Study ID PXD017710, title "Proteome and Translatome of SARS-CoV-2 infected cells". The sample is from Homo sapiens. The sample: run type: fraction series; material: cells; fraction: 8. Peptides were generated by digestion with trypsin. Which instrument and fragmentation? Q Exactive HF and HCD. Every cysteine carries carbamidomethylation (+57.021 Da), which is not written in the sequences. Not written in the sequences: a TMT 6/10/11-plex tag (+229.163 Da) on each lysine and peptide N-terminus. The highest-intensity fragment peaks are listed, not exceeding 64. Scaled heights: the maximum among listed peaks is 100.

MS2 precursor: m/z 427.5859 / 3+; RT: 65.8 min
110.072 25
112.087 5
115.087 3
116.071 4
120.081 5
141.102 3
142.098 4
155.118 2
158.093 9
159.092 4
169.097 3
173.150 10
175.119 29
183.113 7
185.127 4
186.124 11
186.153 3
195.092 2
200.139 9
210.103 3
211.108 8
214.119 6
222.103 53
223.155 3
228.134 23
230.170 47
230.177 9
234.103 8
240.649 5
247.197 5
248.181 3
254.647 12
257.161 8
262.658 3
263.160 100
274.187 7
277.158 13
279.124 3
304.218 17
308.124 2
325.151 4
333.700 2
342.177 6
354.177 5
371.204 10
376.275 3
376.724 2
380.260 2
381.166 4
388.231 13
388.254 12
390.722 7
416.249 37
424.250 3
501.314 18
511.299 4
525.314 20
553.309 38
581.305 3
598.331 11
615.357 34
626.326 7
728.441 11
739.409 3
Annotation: {"y1 +R": 175.119, "y2 +V": 274.187, "y3 +N": 388.231, "y4 +L": 501.314, "y5 +N": 615.357, "y6 +L": 728.441, "b1 +W": 416.249, "b2 +H": 553.309, "b2 2+": 277.158, "b3 2+ +L": 333.700, "b4 2+ +N": 390.722, "y1-NH3": 158.093, "y2-NH3": 257.161, "y3-NH3": 371.204, "y5-NH3": 598.331, "a1": 388.254, "a2": 525.314, "NV-CO internal": 186.124, "LN-CO internal": 200.139, "NV internal": 214.119, "LN internal": 228.134, "NLN internal": 342.177, "H immonium": 110.072, "R-NH3 immonium": 112.087, "W immonium": 159.092, "intact tag": 230.170}
Plausible peptides:
#1 WHLNLNVR, near certain, 99%
Modified residues: only the fixed ones | Chemical formula: C56[13C]4H94N17[15N]O13 | Precursor error: +0.5 ppm | Matched intensity: 56% | Cleavages seen: 7 of 7 | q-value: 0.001 | Residues whose order the peaks leave open: none